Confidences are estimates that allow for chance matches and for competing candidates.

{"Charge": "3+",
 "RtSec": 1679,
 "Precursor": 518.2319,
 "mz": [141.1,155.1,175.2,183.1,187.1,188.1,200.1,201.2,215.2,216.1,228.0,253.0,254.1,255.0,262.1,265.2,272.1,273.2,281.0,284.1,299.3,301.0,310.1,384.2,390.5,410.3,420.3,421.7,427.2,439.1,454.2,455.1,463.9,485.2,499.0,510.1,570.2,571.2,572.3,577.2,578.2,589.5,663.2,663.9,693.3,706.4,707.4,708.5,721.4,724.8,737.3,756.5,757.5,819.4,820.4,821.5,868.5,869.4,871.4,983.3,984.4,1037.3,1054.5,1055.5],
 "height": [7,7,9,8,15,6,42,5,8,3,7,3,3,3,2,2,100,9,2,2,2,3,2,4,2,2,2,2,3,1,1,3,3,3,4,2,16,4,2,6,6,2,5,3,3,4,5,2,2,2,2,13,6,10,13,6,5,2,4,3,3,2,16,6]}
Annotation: 175.2 = y1+; 200.1 = a2+; 228.0 = b2+; 272.1 = y2+; 570.2 = y10++; 663.2 = y12++; 756.5 = y7+; 757.5 = y7+ 13C; 871.4 = y8+
Peptide call: NIADMHDPSQGDPR [near certain, 99%]
Elemental formula: C62H97N21O24S; Calculated mass: 1551.6736 Da; Bonds covered: 6 of 13; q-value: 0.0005; From protein: Succinate--CoA ligase [ADP-forming] subunit beta (mtkA, A0A1S1P402); Protein positions: 228-241; Measured neutral mass: 1551.674 Da; Residues the ladder does not order: N1-I2, A3-D4, M5-H6, P8-D12

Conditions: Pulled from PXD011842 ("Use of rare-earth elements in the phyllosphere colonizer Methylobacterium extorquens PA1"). The sample was taken from Methylorubrum extorquens PA1. Recorded for this sample: strain: PA1; material: bacterial cells. The digest was prepared with trypsin. Which instrument and fragmentation? Orbitrap Fusion and HCD. Fragments were measured at unit resolution, so match them within 0.5 m/z.